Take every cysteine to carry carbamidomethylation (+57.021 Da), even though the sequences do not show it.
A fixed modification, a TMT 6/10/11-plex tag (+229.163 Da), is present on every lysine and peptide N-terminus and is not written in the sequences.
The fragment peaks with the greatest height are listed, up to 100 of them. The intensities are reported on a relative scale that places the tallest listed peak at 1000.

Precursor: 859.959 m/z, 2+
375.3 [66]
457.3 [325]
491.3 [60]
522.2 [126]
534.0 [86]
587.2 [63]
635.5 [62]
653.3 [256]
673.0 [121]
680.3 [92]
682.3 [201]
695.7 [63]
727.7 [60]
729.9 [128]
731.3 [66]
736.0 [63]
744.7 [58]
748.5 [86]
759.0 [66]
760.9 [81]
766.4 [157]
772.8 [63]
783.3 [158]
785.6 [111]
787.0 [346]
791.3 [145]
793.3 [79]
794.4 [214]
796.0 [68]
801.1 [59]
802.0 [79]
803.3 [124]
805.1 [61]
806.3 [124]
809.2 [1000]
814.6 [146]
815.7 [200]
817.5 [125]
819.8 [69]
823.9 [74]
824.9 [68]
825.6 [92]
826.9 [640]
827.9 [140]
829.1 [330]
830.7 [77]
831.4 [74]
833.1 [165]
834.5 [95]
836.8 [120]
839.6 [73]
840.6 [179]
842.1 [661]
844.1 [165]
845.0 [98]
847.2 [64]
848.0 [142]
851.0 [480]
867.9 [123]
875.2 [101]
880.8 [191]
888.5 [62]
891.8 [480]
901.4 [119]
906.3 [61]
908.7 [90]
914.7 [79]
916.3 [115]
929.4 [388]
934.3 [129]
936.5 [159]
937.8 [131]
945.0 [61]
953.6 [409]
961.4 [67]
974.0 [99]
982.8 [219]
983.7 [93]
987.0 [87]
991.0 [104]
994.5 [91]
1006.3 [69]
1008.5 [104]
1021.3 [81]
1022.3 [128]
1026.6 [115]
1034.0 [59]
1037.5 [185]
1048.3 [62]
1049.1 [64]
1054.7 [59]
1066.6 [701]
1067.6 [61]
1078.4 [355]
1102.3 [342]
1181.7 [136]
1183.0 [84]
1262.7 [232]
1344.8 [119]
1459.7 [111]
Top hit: LNPQTGLIDYDQL
Reliability: 99%
Other contenders: -
Calculated mass: 1717.9090 Da
Matched intensity: 24%
Cleavages seen: 9 of 12
Neutral mass: 1717.903 Da
Assigned peaks: 375.3: y3, 457.3: b2, 653.3: y5, 682.3: b4, 766.4: b5-17 or y6, 840.6: b6, 851.0: precursor-18(2+), 936.5: y8, 953.6: b7, 1037.5: y9, 1066.6: b8, 1067.6: b8 13C, 1181.7: b9, 1262.7: y11, 1344.8: b10, 1459.7: b11

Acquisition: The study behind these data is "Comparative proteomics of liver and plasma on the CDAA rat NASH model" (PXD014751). The sample material stems from Rattus norvegicus. Conditions of this sample: strain: Han Wistar (RjHan:WI); time: 12 weeks on diet; diet: CDAA and CSAA animals mixed in one TMT plex. Protease: trypsin. For these measurements the instrument was Orbitrap Fusion Lumos and fragmentation was done by CID. Fragment tolerance: 0.5 m/z.